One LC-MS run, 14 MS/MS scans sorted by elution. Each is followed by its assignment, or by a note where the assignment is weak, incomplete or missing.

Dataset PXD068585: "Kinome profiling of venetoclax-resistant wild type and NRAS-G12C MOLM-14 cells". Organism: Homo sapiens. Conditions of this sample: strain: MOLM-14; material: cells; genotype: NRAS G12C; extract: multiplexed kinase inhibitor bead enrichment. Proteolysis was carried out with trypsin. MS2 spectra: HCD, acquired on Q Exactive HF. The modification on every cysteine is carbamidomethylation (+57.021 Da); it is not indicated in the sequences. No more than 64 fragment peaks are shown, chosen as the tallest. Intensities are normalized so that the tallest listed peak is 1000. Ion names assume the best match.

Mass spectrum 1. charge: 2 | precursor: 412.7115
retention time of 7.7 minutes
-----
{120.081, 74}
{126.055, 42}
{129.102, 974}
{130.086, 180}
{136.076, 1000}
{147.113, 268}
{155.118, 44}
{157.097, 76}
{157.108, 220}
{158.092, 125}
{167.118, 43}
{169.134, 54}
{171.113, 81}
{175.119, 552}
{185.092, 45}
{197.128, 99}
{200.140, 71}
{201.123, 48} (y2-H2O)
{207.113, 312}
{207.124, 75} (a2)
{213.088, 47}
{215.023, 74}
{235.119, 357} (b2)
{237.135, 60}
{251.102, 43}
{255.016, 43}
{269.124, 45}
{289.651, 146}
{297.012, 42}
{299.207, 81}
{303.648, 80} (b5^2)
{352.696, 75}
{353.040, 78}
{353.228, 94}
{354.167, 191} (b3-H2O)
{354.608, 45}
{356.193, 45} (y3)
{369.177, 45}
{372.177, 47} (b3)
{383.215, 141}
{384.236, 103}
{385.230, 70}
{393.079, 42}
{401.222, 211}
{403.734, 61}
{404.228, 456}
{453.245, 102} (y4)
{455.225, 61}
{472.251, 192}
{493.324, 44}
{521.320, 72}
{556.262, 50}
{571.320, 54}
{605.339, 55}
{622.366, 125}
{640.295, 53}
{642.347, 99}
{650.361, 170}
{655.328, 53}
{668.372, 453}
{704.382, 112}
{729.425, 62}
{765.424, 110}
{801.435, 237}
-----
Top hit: HPHPHLS
Confidence: 45%

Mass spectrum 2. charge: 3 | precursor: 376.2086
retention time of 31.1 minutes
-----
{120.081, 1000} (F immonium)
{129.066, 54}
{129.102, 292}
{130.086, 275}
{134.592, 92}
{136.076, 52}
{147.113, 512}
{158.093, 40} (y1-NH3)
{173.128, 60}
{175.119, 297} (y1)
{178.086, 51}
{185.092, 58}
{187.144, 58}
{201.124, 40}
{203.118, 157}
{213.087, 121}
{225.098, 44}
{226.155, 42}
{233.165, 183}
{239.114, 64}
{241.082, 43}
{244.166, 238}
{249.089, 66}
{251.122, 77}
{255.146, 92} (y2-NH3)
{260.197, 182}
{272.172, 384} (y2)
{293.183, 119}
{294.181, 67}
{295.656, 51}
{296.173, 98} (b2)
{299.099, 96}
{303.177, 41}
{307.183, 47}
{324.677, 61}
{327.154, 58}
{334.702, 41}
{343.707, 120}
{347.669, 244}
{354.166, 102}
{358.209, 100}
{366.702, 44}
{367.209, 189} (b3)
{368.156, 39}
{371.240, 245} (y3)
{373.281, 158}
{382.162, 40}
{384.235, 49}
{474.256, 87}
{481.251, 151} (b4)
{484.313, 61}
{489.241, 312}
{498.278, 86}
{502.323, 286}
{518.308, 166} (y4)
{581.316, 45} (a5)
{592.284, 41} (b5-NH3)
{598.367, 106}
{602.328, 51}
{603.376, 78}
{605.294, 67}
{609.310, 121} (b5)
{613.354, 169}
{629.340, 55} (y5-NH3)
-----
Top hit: (ac)-RPANQFVPR
Confidence: 80%

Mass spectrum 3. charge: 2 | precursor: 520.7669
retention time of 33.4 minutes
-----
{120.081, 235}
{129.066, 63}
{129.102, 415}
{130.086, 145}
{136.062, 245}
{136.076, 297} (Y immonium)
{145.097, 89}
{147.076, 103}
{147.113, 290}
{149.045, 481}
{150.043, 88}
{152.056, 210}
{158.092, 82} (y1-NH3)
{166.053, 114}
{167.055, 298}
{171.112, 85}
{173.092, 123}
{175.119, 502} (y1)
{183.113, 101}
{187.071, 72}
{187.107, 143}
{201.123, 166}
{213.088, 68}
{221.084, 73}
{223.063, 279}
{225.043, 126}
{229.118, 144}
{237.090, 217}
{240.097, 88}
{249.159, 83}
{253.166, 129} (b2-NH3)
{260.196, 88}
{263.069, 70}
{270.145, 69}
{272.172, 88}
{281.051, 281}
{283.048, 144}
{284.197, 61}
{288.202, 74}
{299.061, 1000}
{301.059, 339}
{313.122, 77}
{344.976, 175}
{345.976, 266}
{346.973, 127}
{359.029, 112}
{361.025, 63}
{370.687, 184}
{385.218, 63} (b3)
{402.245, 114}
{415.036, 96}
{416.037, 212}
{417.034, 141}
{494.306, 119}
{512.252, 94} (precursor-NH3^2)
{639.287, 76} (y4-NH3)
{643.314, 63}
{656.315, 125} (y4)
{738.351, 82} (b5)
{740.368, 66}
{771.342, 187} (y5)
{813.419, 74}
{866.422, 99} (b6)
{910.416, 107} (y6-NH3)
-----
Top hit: IRDW(kyn)YQR
Confidence: 85%
Chemical formula: C46H69N15O13

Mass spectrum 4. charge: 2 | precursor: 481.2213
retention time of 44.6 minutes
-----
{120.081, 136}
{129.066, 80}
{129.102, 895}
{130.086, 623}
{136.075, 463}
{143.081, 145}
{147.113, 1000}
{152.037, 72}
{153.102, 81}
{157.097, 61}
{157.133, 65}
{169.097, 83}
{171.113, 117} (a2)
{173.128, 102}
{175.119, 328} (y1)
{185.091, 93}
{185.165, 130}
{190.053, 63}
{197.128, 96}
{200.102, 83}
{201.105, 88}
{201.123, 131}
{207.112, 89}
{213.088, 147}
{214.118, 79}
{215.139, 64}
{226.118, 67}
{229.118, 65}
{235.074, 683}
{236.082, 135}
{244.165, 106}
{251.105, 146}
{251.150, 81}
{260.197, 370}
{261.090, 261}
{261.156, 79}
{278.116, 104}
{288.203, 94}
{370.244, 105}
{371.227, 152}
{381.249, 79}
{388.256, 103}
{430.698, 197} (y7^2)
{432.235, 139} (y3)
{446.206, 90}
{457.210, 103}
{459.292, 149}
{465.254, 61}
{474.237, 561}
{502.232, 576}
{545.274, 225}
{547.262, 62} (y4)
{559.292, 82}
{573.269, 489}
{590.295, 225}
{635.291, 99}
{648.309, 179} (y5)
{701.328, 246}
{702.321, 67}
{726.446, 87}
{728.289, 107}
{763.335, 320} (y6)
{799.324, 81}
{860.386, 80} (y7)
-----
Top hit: TPDTDWAR
Confidence: 90%
Chemical formula: C41H60N12O15
Termini: one end was not made by the enzyme

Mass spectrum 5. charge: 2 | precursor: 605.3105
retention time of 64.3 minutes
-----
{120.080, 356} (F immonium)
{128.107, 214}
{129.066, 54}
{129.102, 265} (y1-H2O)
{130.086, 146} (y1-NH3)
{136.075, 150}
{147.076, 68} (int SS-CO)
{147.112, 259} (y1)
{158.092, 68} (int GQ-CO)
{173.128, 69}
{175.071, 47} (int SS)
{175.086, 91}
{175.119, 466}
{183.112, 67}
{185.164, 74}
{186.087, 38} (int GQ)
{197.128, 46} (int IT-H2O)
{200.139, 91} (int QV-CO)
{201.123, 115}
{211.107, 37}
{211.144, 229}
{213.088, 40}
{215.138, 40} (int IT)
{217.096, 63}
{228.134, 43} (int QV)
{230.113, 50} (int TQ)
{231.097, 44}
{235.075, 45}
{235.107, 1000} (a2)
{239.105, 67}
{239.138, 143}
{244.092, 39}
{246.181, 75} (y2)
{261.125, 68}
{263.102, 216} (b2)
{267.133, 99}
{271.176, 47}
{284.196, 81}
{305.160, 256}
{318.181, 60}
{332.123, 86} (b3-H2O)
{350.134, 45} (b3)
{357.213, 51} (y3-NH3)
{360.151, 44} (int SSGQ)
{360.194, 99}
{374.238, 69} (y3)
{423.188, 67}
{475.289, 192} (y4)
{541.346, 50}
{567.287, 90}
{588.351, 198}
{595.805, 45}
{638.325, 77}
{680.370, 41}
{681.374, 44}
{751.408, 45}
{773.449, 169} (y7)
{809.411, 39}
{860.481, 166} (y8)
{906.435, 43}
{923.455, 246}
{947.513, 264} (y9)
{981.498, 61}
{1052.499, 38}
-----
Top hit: DFSSGQITQVK
Confidence: 99%
Chemical formula: C52H84N14O19
Termini: one end was not made by the enzyme

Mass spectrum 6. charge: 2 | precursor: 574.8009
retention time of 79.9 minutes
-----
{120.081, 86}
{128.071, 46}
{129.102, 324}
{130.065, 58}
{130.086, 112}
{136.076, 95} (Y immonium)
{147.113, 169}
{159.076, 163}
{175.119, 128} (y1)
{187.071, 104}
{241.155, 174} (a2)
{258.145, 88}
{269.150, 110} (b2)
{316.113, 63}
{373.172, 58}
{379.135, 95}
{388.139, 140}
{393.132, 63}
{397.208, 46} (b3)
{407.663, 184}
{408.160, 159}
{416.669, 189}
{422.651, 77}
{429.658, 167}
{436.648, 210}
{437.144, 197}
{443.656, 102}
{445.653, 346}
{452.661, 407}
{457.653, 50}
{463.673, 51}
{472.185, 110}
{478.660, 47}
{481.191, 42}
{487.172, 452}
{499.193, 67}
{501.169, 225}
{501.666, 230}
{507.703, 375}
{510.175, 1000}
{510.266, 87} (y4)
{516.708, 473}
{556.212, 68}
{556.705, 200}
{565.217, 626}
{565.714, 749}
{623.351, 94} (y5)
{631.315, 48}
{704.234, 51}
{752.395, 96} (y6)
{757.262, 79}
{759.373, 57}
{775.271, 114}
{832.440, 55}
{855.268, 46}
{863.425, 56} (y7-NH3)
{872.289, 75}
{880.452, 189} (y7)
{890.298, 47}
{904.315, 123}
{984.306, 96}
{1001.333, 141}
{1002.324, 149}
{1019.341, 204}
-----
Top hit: (+26)-LEQEIATYR
Confidence: 40%

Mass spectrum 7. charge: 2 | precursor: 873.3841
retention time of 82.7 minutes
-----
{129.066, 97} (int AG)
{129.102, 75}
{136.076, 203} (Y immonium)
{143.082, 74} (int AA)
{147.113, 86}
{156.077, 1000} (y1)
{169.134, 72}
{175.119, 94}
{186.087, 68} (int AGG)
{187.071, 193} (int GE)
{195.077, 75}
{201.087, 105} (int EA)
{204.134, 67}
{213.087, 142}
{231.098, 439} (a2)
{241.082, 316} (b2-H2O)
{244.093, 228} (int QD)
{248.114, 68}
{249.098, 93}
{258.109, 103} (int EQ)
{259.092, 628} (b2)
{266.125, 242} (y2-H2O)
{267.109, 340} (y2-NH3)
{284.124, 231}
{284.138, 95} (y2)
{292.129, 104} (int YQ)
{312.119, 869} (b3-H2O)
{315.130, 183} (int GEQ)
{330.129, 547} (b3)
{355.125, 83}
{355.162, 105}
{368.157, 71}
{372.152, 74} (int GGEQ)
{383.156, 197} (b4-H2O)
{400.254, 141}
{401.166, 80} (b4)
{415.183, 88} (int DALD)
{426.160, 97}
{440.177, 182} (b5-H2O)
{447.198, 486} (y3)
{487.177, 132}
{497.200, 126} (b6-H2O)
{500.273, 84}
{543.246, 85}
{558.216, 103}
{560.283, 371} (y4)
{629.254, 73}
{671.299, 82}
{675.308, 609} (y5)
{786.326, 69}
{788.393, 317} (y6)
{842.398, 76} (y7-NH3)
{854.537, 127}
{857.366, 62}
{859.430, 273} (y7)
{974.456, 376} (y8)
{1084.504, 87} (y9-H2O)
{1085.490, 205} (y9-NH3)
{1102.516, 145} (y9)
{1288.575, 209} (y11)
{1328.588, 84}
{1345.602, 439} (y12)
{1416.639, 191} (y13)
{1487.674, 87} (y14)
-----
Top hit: EEAAGGEQDALDLYQH
Confidence: 99%
Chemical formula: C73H108N20O30
Termini: one end was not made by the enzyme

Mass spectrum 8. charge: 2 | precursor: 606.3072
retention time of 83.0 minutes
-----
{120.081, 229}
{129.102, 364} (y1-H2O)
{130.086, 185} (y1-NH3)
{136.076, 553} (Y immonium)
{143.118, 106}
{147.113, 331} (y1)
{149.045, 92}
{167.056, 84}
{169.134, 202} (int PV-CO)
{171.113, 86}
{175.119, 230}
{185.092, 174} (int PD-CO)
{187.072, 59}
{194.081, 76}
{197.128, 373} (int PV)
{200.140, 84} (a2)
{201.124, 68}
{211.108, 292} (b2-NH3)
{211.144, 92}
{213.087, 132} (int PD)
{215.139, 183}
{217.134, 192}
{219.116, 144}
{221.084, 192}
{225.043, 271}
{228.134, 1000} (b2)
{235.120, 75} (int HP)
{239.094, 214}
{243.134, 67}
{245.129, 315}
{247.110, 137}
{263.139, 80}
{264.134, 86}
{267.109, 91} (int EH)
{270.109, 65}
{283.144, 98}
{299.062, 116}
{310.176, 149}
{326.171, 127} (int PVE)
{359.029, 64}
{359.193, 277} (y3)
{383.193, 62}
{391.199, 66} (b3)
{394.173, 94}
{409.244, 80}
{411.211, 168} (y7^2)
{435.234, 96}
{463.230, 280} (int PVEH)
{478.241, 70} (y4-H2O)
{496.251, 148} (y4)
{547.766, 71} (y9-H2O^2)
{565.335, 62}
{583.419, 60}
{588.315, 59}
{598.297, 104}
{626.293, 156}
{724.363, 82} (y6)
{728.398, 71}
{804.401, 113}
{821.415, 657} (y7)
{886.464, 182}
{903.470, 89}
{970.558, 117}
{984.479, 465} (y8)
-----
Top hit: VQYPVEHPDK
Confidence: 99%
Chemical formula: C55H82N14O17
Termini: one end was not made by the enzyme

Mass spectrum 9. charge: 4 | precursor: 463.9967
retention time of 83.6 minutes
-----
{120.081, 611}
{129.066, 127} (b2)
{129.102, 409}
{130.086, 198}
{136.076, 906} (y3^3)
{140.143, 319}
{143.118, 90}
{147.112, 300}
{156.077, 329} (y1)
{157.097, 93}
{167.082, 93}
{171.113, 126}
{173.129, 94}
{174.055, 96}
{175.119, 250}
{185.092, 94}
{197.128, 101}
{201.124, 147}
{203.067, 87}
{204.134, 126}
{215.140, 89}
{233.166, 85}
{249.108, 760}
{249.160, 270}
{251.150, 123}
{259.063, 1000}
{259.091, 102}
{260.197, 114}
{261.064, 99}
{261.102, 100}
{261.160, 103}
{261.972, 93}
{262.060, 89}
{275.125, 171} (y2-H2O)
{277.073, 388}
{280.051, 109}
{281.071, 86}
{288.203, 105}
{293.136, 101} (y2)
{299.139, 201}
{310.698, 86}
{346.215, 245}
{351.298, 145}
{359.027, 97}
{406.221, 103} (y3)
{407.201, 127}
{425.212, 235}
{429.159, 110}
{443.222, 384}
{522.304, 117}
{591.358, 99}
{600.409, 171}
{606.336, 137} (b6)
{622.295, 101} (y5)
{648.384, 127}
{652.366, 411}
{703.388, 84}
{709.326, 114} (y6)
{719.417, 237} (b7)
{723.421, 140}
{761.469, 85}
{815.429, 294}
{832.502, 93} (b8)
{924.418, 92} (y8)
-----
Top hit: AGLLHNILPSQSTDLHH
Confidence: 99%
Chemical formula: C81H129N25O25
Termini: one end was not made by the enzyme

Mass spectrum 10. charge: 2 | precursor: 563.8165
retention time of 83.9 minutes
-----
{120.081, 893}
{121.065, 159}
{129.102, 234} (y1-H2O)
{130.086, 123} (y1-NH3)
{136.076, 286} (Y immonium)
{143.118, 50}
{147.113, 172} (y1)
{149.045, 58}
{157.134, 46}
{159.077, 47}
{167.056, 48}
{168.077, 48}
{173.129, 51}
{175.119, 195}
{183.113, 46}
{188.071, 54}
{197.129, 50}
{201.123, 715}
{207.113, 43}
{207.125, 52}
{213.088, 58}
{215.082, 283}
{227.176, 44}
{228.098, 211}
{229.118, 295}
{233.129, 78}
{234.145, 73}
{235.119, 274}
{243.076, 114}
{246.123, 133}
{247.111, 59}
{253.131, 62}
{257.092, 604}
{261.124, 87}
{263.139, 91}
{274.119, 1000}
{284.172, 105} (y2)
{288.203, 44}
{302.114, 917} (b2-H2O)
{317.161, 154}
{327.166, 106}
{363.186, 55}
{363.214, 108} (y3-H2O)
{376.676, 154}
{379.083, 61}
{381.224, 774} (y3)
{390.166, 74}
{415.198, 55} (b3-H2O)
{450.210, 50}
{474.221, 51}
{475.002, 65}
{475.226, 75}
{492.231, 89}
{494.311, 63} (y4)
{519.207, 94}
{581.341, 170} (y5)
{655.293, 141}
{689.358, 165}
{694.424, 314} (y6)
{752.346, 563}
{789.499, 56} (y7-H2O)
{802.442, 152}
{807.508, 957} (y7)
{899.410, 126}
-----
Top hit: (ac)-NYLLSLPHK
Confidence: 75%

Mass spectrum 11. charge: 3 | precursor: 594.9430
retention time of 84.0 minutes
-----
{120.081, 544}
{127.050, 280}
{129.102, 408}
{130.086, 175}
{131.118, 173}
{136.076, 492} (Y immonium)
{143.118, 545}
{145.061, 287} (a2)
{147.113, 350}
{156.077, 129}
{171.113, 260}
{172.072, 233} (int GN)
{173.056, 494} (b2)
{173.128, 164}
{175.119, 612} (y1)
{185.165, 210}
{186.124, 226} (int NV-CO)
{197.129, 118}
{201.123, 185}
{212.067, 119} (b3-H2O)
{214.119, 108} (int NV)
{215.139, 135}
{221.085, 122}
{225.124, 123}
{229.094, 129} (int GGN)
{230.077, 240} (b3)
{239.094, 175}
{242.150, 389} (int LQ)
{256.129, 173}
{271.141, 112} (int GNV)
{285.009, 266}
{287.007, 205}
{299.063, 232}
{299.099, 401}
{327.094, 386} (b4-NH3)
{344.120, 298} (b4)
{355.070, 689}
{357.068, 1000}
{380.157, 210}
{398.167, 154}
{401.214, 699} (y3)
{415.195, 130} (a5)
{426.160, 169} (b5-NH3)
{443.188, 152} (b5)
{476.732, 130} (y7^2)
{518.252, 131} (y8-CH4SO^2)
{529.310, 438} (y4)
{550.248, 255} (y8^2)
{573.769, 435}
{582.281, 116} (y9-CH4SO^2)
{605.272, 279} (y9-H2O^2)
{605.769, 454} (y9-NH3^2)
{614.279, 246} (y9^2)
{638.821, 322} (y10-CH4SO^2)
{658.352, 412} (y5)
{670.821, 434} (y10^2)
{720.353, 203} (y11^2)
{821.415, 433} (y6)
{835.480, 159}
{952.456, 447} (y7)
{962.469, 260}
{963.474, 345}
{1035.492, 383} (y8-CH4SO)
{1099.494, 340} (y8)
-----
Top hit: N(deam)GGNVLQM(ox)MYEKPER
Confidence: 90%
Could also be: NGGN(deam)VLQM(ox)MYEKPER (5%)
The site of the modification is ambiguous.
Chemical formula: C74H119N21O26S2

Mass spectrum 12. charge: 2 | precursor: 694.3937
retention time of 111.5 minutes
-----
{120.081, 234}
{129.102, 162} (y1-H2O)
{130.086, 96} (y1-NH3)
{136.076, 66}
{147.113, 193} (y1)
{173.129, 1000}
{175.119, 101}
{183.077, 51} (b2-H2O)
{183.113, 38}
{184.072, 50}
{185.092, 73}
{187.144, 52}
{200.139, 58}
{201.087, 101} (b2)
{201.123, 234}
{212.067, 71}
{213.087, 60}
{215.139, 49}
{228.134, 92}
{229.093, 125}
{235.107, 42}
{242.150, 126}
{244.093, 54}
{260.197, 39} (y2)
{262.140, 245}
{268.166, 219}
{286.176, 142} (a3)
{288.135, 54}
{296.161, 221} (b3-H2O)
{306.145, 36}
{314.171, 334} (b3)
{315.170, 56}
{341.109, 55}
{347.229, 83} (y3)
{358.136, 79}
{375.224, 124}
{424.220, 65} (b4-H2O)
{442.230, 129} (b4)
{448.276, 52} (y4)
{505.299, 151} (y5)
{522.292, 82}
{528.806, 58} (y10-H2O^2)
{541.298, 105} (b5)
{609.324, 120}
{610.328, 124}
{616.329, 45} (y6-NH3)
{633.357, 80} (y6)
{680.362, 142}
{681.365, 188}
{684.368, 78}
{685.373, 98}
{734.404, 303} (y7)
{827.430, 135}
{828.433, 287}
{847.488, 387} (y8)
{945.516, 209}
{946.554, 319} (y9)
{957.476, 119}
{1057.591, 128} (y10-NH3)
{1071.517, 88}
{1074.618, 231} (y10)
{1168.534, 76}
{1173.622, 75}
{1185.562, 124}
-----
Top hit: (ac)-GTIQVITQGTSLK
Confidence: 85%
Chemical formula: C60H106N16O21

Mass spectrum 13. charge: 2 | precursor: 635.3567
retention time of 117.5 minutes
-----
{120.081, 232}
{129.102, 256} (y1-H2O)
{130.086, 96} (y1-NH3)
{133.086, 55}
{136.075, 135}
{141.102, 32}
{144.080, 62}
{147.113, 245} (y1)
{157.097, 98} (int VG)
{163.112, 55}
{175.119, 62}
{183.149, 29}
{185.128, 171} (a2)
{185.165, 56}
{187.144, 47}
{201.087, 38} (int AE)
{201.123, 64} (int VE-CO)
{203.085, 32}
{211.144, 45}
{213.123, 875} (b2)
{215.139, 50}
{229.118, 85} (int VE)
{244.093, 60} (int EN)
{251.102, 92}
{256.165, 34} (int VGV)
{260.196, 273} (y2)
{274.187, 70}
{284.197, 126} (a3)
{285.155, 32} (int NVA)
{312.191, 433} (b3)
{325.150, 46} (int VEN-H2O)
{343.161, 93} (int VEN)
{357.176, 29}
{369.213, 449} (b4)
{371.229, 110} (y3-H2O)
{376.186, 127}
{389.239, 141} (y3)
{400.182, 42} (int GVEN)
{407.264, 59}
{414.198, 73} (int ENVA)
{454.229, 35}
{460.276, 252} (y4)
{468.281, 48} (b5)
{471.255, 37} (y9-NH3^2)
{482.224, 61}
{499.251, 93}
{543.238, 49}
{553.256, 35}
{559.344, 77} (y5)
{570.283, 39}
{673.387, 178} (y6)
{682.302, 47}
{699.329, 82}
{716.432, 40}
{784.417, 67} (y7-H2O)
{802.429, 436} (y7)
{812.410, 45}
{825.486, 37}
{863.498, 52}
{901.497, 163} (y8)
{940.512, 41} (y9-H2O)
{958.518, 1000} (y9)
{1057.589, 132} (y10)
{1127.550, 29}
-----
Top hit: (ac)-GIVGVENVAELK
Confidence: 90%
Chemical formula: C56H96N14O19

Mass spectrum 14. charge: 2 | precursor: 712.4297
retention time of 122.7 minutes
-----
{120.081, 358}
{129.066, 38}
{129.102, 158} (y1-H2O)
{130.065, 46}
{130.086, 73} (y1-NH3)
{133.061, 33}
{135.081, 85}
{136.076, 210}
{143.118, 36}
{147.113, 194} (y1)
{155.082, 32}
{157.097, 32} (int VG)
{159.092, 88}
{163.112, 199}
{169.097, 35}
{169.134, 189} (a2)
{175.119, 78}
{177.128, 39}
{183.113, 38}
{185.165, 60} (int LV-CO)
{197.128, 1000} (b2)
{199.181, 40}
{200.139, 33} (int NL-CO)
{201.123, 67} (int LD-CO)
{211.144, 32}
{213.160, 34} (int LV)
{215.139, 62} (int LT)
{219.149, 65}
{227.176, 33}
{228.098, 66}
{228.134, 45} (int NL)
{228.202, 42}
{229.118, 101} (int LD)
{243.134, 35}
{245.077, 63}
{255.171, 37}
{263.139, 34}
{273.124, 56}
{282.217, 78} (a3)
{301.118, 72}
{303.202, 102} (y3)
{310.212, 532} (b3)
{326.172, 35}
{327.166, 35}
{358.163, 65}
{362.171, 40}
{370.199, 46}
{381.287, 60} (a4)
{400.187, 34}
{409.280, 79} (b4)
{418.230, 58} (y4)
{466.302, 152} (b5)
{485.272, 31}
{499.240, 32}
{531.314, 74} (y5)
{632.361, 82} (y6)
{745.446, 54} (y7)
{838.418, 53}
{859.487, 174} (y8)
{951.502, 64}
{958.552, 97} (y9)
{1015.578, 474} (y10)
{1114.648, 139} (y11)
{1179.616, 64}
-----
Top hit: (+26)-LGLVGVNLTLDGVK
Confidence: 90%